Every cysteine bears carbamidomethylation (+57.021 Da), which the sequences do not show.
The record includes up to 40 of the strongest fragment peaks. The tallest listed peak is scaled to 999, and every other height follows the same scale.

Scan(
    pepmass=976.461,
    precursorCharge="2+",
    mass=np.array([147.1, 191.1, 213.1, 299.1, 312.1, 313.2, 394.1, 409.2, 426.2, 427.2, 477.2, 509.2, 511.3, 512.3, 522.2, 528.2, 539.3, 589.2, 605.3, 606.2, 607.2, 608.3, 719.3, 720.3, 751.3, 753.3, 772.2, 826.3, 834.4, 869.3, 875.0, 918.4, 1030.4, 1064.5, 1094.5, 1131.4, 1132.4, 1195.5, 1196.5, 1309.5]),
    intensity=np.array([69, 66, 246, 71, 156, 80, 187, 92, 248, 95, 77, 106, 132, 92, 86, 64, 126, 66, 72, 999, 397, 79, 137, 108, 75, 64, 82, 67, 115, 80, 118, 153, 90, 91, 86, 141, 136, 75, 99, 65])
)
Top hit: AFPDVNITLM[Oxidation]DIPDSCK
Confidence: 0.99
Chemical formula: C84H134N20O29S2 | Calculated monoisotopic mass: 1950.9067 Da | Intensity explained: 43% | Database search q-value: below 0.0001 | Species: Trichodesmium erythraeum
Identified fragments: {"606.2": "y5", "607.2": "y5 M+1", "394.1": "y3", "719.3": "y6", "834.4": "y7", "509.2": "y4", "1094.5": "y9", "1195.5": "y10", "299.1": "b3-NH3", "147.1": "y1", "191.1": "a2"}

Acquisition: The sample was prepared from Trichodesmium erythraeum IMS101. Sample details: strain: IMS101. Protein cleavage by trypsin. The measurements were made on Orbitrap Fusion. Fragments were measured at unit resolution, so match them within 0.5 m/z.